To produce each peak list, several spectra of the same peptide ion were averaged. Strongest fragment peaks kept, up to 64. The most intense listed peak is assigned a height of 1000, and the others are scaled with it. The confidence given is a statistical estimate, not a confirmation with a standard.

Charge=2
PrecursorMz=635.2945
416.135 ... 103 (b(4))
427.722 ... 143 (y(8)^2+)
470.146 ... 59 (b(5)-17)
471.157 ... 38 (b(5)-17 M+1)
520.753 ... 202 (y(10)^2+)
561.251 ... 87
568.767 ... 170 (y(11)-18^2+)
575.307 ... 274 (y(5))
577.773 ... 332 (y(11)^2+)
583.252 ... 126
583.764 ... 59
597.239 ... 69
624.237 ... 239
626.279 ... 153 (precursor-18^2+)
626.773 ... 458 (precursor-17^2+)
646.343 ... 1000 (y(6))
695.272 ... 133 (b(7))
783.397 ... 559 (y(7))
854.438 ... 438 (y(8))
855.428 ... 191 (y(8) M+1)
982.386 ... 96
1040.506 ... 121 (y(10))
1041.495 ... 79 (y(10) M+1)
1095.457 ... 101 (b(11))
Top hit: DNN[+0.9840]AAHASEALR (confidence 0.90); alternatively DN[+0.9840]NAAHASEALR (confidence 0.05)
These differ only in where the modification sits.
Mods: deamidation on N3
Bonds covered: 7 of 11
Protein's organism: Zea mays

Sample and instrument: Derived from Zea mays. Note that fragmentation was by CID.